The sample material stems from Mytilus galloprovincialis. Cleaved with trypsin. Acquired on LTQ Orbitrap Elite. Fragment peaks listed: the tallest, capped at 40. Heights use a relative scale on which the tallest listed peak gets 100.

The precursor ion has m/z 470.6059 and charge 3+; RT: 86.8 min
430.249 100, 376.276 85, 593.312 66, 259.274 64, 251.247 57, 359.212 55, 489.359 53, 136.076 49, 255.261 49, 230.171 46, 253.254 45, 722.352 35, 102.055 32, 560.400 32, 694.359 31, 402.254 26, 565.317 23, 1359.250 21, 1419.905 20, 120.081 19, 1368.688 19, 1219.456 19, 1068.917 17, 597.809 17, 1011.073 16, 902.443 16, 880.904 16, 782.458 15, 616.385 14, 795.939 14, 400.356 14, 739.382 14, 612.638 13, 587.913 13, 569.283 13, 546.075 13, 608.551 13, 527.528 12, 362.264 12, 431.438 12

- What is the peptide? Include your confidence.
  [+229.1629]-EAYEQALK[+229.1629]
ID confidence: confident

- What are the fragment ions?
  102.055 -> imm. E, 136.076 -> imm. Y, 230.171 -> cleaved tag, 359.212 -> b1, 376.276 -> y1, 402.254 -> a2, 430.249 -> b2, 489.359 -> y2, 560.400 -> y3, 565.317 -> a3, 593.312 -> b3, 694.359 -> a4, 722.352 -> b4

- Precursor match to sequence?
  Theoretical m/z 470.6062; mass error -0.6 ppm.

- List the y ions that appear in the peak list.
  y1, y2 and y3.

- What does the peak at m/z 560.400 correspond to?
  The ion y3 gives the peak at m/z 560.400; it corresponds to the last 3 residues (ALK), charge 1+.